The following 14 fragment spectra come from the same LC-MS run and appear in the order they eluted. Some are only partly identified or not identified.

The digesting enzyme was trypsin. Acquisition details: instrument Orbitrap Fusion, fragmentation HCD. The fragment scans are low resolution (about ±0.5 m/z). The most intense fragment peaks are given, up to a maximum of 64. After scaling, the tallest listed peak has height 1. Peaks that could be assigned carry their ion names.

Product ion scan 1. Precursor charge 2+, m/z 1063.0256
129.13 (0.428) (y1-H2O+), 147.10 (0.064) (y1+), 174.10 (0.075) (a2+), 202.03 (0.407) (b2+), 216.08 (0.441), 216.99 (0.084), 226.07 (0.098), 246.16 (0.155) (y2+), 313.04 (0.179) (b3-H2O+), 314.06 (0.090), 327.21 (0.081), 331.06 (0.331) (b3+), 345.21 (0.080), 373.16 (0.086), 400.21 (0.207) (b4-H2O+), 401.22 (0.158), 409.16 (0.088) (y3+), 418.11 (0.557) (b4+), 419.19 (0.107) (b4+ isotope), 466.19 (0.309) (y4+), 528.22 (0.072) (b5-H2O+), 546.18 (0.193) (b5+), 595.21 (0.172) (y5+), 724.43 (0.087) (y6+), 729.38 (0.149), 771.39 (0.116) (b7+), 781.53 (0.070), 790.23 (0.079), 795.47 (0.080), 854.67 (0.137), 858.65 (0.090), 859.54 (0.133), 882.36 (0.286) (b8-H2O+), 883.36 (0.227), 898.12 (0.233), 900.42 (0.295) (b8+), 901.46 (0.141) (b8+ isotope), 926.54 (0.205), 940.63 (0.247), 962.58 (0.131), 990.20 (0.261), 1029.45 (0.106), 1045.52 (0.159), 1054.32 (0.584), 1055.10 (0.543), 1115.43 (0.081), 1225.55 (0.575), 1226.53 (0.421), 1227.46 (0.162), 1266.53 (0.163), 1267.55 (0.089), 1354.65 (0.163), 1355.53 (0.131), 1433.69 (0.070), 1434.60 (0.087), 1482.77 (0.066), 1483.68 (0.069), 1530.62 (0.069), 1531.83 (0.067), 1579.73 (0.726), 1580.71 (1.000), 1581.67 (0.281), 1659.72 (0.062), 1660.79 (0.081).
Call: NSESKPKEPAFSPEEGYVK picked at isotope +2
How sure: very high

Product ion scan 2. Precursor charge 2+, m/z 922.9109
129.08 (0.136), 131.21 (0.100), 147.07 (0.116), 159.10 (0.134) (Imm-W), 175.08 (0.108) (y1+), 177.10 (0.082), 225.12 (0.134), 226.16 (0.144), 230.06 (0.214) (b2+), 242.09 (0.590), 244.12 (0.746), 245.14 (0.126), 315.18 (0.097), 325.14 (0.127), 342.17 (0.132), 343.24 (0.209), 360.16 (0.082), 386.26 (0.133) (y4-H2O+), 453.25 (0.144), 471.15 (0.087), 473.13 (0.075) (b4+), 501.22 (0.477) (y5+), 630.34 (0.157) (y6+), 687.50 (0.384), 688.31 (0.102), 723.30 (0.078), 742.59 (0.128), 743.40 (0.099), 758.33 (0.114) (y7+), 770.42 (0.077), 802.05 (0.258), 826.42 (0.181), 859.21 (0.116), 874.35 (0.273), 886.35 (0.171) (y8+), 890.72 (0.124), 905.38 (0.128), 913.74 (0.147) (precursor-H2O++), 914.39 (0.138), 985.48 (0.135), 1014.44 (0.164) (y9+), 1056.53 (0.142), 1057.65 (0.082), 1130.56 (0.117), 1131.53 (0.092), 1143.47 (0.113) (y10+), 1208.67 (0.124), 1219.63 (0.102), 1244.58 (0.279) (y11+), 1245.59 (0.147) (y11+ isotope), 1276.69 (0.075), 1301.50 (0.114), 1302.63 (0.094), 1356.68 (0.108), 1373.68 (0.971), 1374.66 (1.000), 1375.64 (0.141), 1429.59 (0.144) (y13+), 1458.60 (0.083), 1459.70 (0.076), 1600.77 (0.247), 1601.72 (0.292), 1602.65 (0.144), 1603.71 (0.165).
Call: N[Deamidated]NWGQTEQQQEPSAAR
How sure: low
Not ruled out: NN[Deamidated]WGQTEQQQEPSAAR (low)
Too few site-determining ions to place the modification firmly.

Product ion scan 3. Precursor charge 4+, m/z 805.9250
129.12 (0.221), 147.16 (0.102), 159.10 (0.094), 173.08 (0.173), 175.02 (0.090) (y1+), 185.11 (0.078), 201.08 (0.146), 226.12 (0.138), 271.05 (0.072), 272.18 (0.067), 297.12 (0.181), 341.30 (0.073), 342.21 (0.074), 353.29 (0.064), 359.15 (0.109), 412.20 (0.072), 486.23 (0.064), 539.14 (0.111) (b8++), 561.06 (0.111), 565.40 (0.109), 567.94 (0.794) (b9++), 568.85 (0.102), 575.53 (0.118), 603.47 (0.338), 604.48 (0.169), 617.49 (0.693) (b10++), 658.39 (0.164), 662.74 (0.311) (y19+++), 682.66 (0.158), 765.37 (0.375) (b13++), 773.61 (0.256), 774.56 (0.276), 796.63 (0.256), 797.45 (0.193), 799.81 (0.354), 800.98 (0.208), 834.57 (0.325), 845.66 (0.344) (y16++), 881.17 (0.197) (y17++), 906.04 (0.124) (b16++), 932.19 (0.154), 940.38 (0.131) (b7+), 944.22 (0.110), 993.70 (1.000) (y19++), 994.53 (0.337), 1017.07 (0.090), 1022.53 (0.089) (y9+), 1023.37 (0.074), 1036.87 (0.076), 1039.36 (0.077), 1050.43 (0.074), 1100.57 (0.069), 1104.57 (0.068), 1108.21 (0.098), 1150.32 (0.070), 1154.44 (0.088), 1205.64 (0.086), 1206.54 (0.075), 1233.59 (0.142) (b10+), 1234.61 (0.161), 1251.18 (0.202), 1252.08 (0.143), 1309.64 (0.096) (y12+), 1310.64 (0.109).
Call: IHRQIYEHGVPQAPLAVTGETEKTGTMVR picked at isotope +2
How sure: high

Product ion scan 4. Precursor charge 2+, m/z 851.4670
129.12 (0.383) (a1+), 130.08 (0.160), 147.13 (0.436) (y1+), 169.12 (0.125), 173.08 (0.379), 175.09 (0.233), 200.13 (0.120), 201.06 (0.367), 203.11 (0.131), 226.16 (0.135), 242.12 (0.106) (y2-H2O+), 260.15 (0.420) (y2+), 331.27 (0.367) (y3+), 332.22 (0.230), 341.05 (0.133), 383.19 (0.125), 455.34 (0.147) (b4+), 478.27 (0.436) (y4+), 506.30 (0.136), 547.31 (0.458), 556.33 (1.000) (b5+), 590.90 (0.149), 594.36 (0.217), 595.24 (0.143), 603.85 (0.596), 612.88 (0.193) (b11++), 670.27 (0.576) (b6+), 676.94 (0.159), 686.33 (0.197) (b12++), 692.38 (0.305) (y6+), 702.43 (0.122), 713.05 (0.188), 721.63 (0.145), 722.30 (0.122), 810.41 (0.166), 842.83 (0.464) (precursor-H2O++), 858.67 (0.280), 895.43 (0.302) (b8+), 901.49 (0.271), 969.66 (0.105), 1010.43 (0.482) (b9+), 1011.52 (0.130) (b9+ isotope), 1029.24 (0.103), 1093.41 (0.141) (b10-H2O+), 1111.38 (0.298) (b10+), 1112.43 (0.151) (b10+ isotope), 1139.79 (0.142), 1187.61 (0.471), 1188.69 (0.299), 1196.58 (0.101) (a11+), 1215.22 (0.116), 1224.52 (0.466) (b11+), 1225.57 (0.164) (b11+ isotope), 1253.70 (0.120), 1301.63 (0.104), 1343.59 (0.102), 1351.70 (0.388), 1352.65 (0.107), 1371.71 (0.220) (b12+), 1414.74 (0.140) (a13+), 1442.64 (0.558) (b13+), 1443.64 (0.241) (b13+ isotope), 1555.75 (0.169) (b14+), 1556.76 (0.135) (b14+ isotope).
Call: RQAVTNPQN[Deamidated]TLFAIK
How sure: high

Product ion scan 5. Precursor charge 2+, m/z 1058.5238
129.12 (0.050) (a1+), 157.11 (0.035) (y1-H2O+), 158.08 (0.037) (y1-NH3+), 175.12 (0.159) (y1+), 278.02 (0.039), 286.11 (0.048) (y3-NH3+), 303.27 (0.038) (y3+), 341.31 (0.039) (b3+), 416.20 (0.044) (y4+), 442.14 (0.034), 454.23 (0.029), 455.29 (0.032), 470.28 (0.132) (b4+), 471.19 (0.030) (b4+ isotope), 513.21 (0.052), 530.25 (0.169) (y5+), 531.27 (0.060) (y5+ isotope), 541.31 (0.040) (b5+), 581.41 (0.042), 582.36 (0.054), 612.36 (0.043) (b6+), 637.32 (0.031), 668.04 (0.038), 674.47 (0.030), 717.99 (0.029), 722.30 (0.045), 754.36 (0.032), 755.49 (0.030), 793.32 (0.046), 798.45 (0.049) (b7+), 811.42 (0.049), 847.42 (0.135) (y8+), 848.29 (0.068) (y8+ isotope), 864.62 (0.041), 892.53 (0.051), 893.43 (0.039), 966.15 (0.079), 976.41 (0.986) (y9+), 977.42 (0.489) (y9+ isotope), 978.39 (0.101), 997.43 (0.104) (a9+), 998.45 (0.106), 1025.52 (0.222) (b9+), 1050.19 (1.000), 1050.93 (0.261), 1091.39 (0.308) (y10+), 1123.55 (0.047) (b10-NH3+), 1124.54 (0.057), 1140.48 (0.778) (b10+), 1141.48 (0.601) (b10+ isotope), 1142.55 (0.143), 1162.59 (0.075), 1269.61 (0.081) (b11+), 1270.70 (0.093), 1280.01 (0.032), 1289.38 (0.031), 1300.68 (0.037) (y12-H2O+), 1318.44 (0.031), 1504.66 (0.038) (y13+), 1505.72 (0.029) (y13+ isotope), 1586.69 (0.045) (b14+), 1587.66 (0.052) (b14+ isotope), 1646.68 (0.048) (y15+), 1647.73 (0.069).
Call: RIAEAAWQVN[Deamidated]ESTENIGAR
How sure: very high

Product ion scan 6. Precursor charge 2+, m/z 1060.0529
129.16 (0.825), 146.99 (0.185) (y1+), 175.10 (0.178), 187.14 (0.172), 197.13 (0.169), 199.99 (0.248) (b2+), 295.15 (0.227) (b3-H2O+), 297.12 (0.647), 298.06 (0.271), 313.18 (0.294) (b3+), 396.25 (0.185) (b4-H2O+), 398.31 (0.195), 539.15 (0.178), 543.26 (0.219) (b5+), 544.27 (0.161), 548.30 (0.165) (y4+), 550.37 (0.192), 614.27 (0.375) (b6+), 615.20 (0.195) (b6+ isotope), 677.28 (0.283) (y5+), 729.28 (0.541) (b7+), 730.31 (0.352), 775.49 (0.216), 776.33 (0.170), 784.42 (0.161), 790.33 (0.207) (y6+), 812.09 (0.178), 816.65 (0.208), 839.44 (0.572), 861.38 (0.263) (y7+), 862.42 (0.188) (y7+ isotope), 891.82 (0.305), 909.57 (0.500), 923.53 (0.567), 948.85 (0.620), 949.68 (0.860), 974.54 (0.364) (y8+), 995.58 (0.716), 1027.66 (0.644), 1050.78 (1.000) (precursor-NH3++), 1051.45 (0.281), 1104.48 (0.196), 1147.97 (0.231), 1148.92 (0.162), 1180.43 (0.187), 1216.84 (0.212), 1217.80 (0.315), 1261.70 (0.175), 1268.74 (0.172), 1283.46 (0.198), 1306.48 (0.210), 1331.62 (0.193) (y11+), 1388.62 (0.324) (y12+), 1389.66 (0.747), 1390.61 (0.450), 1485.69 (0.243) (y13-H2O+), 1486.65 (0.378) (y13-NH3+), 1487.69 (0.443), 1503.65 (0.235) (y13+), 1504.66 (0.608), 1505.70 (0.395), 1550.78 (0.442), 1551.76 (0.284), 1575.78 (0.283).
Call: KALTEAN[Deamidated]GDIELAIENMRK picked at isotope +2
How sure: high

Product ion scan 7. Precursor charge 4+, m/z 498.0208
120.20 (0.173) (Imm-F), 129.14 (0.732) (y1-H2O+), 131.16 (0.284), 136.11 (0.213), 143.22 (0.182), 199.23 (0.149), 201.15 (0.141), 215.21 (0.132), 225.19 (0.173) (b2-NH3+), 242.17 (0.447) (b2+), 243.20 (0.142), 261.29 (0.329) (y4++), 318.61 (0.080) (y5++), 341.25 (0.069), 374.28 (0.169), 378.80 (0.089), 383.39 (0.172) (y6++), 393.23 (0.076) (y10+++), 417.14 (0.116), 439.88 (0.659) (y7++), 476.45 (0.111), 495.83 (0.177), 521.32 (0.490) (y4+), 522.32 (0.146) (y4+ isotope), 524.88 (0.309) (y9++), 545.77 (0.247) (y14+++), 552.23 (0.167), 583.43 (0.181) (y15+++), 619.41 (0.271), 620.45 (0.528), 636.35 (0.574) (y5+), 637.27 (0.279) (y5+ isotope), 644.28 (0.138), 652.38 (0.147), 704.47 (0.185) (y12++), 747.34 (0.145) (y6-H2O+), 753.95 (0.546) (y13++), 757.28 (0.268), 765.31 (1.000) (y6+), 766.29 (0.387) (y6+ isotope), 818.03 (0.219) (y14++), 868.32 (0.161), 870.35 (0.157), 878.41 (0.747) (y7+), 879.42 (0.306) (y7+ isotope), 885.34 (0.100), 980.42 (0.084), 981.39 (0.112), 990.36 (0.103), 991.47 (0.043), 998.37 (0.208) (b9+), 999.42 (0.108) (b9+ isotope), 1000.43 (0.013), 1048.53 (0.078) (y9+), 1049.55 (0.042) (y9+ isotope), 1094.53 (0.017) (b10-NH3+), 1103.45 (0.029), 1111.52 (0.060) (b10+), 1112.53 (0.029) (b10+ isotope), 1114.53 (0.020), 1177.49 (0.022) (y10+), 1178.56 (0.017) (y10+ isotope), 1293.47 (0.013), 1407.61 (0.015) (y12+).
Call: LQIKVN[Deamidated]DEGIIEDARFK
How sure: high

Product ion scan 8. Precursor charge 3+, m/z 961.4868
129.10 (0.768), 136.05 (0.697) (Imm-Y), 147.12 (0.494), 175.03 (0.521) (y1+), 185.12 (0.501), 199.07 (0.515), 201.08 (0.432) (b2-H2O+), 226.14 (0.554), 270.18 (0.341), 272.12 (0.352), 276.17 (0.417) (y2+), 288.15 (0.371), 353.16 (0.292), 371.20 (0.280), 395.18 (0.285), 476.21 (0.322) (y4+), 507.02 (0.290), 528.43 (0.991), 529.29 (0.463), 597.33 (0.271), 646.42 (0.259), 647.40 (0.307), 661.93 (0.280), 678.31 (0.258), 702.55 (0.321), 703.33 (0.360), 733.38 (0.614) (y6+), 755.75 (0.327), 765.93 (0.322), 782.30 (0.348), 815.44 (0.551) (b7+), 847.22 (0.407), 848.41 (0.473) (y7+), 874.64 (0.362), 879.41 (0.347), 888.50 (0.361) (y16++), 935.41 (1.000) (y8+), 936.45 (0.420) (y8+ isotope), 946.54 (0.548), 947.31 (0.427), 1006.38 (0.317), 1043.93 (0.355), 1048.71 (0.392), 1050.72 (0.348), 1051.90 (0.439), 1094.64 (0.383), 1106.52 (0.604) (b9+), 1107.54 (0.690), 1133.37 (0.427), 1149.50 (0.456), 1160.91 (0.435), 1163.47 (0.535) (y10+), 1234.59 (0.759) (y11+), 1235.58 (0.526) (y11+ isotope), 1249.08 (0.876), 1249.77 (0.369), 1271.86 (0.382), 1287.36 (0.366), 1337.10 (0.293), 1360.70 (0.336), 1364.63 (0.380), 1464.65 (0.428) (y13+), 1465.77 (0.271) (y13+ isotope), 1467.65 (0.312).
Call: AM[Oxidation]LKELIYQPTLTEADLSDEQTVTR picked at isotope +1
How sure: high
Not ruled out: AM[Oxidation]LKELIYQ[Deamidated]PTLTEADLSDEQTVTR (very low)
A deamidated peptide is hard to tell from a heavier isotope of the unmodified one.

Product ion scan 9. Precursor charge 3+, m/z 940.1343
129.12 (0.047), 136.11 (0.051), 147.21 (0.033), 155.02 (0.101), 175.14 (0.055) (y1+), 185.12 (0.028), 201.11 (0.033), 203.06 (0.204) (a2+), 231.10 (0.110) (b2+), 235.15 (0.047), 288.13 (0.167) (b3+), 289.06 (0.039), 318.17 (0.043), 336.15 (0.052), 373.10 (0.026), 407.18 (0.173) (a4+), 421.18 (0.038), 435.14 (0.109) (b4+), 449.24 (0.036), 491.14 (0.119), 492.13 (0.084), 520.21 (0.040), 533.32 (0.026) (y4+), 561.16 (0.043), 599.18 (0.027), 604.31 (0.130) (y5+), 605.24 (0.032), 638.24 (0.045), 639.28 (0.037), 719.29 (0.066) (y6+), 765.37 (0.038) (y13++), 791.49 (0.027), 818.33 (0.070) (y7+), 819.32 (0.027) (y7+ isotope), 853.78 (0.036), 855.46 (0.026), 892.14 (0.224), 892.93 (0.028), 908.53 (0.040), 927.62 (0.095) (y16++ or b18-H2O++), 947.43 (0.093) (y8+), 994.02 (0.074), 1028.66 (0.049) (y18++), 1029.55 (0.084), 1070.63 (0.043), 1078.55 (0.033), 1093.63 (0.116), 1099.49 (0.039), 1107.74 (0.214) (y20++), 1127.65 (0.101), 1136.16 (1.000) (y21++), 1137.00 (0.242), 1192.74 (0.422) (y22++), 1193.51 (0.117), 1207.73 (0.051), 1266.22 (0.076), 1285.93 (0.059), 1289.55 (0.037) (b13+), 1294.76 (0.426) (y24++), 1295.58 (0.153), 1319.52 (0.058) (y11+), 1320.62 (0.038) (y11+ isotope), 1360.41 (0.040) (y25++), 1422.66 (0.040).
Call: VMGFIGGTSDRPAPISDK[Acetyl]EVDAIMNR
How sure: high

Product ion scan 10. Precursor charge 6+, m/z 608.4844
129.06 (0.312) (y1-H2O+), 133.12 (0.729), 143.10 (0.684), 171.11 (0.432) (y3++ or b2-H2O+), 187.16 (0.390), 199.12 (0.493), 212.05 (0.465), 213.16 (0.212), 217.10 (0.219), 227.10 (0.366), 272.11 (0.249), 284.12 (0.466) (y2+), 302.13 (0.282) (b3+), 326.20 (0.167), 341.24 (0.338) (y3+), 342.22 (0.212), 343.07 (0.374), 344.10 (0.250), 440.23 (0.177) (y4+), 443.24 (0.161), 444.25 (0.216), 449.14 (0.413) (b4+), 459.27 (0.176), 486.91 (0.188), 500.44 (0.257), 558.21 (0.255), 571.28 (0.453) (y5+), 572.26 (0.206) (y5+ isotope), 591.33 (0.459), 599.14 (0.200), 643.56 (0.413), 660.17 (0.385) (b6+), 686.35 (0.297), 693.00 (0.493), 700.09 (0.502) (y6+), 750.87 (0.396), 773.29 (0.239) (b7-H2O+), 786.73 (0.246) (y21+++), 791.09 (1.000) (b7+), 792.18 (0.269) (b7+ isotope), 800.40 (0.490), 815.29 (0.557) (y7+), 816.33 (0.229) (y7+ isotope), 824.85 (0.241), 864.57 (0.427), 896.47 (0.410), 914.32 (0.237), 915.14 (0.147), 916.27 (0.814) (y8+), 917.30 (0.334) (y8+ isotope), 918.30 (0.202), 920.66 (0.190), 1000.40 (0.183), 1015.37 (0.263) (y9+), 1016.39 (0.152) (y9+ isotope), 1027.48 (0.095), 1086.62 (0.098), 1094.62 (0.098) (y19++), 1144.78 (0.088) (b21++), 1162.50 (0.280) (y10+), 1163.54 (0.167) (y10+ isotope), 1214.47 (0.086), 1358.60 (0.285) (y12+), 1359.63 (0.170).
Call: STIFPNMIGLTIAVHN[Deamidated]GRQHVPVFVTDEMVGHK
How sure: low
Not ruled out: STIFPNMIGLTIAVHNGR[Deamidated]QHVPVFVTDEMVGHK (very low); STIFPNMIGLTIAVHNGRQ[Deamidated]HVPVFVTDEMVGHK (very low)
Too few site-determining ions to place the modification firmly.

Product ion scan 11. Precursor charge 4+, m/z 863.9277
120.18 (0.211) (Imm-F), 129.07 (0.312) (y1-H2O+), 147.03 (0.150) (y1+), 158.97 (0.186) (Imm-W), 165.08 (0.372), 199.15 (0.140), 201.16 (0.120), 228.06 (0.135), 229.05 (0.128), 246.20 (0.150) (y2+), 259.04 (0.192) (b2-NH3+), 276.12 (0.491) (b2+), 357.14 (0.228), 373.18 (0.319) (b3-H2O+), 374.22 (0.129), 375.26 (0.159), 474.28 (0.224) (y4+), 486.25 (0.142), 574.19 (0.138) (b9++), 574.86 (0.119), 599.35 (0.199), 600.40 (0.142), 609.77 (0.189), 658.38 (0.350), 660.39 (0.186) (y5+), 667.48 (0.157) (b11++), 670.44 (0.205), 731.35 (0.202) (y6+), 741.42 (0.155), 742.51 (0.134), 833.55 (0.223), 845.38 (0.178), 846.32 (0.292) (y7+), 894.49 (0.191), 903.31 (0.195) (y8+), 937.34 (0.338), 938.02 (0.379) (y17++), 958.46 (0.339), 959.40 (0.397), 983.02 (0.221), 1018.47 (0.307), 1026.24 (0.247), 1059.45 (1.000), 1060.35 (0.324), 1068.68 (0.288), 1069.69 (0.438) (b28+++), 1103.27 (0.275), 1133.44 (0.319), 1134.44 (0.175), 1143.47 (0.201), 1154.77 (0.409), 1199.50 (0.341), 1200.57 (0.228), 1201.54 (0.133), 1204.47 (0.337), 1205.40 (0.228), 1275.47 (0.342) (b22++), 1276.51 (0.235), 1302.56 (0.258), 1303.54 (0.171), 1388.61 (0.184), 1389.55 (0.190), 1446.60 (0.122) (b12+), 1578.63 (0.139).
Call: FQDEEVQRDVSIMPYKIIGADNGDAWLDVK picked at isotope +1
How sure: low
Not ruled out: FQDEEVQRDVSIMPYKIIGADN[Deamidated]GDAWLDVK (low)
A deamidated peptide is hard to tell from a heavier isotope of the unmodified one.

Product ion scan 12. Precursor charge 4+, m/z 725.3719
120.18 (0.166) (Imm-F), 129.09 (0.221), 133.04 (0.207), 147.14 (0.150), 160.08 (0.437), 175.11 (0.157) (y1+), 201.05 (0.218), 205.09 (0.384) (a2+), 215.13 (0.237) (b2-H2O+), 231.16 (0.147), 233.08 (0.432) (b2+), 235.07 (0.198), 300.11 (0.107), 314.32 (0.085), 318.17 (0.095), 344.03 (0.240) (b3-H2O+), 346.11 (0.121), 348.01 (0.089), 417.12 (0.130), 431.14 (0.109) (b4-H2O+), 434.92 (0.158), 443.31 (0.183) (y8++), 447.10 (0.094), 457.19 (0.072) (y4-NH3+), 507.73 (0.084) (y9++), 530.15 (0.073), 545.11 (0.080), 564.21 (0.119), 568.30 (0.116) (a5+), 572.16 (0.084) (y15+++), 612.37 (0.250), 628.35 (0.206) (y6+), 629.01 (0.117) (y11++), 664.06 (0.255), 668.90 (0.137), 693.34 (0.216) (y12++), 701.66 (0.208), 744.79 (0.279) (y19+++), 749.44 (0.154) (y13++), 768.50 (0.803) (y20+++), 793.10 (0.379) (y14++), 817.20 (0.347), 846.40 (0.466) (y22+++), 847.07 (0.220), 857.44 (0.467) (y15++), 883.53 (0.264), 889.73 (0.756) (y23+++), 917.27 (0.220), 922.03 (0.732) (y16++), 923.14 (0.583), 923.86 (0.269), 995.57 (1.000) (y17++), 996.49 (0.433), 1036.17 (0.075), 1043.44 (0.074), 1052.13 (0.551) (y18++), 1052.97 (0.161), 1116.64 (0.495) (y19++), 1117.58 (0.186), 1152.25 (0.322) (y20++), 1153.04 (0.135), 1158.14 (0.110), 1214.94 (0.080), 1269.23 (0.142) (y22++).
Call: MTESFAQ[Deamidated]LFEESLKEIETRPGSIVR
How sure: moderate
Not ruled out: MTESFAQLFEESLKEIETRPGSIVR picked at isotope +1 (very low)
A deamidated peptide is hard to tell from a heavier isotope of the unmodified one.

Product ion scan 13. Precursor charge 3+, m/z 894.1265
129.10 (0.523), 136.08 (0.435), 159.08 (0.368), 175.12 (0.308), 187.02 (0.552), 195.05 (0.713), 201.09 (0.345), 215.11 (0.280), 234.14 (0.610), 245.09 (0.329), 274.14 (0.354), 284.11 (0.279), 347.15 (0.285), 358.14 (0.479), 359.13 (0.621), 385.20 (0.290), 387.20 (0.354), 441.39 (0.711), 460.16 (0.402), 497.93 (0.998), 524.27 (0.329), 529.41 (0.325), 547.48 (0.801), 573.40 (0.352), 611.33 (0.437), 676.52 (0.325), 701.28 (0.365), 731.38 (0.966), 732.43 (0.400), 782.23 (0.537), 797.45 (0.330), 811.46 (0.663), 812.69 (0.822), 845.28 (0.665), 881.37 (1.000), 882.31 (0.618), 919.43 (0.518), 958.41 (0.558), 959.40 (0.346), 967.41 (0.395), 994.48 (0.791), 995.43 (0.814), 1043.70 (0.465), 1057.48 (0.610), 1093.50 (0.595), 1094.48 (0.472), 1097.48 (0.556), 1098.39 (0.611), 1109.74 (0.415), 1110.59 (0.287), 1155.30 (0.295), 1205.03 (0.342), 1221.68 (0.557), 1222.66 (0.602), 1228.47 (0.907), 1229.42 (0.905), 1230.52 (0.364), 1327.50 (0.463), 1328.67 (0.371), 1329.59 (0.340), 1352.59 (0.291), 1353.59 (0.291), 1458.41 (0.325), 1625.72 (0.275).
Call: no confident match

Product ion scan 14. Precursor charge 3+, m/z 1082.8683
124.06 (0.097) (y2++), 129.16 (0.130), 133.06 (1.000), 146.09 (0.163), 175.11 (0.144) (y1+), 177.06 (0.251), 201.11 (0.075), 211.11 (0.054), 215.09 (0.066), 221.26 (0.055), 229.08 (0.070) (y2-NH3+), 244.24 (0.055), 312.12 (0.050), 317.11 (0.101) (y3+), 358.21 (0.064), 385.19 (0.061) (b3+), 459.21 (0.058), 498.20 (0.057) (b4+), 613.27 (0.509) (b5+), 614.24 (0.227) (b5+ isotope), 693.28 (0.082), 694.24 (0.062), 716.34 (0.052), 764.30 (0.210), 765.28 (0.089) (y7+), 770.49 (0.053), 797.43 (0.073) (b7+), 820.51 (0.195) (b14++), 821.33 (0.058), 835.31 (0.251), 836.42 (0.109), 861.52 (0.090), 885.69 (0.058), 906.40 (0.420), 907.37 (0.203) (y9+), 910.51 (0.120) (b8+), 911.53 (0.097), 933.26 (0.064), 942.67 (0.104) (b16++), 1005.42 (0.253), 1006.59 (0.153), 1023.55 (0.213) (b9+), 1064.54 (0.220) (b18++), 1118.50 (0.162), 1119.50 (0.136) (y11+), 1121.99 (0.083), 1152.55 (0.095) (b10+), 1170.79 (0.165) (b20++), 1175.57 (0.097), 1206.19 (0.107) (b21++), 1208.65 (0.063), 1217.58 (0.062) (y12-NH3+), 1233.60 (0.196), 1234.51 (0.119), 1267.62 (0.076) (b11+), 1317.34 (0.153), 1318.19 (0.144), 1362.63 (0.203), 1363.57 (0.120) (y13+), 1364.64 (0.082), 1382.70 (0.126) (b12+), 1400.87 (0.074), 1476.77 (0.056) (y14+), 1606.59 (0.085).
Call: RVEIDPSLLEDDKEMLEDLVAAAFN[Deamidated]DAAR
How sure: low
Not ruled out: RVEIDPSLLEDDKEMLEDLVAAAFNDAAR picked at isotope +1 (low)
A deamidated peptide is hard to tell from a heavier isotope of the unmodified one.